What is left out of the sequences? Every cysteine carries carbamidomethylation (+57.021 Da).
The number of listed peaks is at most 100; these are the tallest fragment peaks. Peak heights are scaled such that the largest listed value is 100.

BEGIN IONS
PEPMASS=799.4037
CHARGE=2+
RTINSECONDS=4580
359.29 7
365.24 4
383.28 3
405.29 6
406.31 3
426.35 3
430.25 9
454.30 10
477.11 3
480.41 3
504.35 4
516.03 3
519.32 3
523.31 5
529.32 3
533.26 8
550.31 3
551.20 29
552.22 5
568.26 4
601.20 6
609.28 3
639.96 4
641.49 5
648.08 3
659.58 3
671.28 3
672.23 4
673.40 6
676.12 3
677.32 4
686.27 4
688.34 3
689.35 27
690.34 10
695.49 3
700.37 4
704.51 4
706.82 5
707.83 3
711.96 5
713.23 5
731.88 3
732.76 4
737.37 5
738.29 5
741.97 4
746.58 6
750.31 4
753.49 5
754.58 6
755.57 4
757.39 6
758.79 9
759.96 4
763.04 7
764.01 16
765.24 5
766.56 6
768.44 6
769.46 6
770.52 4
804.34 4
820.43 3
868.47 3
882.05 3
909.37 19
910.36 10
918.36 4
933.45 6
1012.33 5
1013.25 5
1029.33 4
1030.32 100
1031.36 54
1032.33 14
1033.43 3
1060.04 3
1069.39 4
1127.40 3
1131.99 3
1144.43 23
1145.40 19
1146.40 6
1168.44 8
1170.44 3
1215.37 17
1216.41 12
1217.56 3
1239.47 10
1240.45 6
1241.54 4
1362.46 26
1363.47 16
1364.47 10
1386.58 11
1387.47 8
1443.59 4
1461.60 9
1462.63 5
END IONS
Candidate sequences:
1. K[Label:13C(6)15N(2)]VFANPEDCVAFGK[Label:13C(6)15N(2)] - 99%
Mods: a heavy SILAC label on K1 and a heavy SILAC label on K14 | Molecular formula: C59[13C]12H108N14[15N]4O21S | Calculated mass: 1596.7941 Da | Explained intensity: 62% | Cleavages seen: 12 of 13 | Protein match: Microsomal glutathione S-transferase 1 (MGST1, P10620) | Location: 42-55 | Precursor neutral mass: 1596.793 Da
Ion assignments: 1030.32: y9; 1031.36: y9 isotope; 551.20: b5-NH3; 689.35: y6; 1362.46: y12; 1144.43: y10; 909.37: b8; 1145.40: y10 isotope; 1215.37: y11; 1363.47: y12 isotope; 1216.41: y11 isotope; 1386.58: b12; 454.30: b4; 910.36: b8 isotope; 1239.47: b11; 690.34: y6 isotope; 430.25: y4; 1461.60: y13; 1168.44: b10; 1387.47: b12 isotope; 359.29: y3; 1240.45: b11 isotope; 933.45: y8; 1012.33: y9-H2O; 552.22: b5-NH3 isotope; 1462.63: y13 isotope; 804.34: y7; 672.23: y6-NH3; 1069.39: b9; 568.26: b5; 365.24: b3-H2O; 383.28: b3; 671.28: y6-H2O; 550.31: b5-H2O; 1127.40: y10-NH3; 529.32: y5

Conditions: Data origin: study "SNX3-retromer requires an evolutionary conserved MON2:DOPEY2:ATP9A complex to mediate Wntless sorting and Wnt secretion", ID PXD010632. The sample material stems from Homo sapiens. Conditions of this sample: strain: RPE-1; material: cell lysate; extract: GFP nanotrap immunoprecipitation; silac channels: GFP (light), GFP-SNX3 (medium), GFP-SNX12 (heavy). The proteins underwent trypsin digestion. Fragment spectra were generated by CID and measured on LTQ Orbitrap Velos. MS2 resolution: low (0.5 m/z tolerance).